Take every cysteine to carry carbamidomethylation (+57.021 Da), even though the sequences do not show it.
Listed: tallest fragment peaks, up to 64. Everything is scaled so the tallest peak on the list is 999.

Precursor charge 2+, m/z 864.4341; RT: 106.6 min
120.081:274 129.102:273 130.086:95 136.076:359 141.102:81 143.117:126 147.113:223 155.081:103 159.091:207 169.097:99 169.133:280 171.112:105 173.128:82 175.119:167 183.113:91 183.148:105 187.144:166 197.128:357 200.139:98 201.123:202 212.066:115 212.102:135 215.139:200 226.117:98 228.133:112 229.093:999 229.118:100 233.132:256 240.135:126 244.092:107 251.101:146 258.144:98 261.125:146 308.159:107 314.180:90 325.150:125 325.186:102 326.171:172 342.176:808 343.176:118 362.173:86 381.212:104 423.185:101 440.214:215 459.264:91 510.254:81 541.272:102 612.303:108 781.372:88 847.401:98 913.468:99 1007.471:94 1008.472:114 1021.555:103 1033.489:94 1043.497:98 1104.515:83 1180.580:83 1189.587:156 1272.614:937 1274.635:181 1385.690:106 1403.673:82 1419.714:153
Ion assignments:
120.08  imm(F)
129.10  y1-H2O
147.11  y1
440.21  b4
1189.59  y10
212.10  b2
612.30  y5
308.16  b3-NH3
325.19  b3
541.27  y4
423.19  b4-NH3
913.47  y8
258.14  y2-NH3
130.09  y1-NH3
1403.67  y12
Best candidate: NPLDVFESTLAHEQK
Probability: 0.99
Precursor error: +0.6 ppm
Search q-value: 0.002
Order not shown by the fragments: N1-P2, F6-E7, S8-L10, H12-Q14

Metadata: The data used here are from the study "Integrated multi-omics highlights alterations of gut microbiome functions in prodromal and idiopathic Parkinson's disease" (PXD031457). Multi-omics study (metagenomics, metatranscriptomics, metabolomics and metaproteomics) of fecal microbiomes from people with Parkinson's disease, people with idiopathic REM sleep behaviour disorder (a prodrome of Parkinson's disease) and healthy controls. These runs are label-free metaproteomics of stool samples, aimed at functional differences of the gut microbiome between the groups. Cleavage enzyme: trypsin. Run on Q Exactive HF.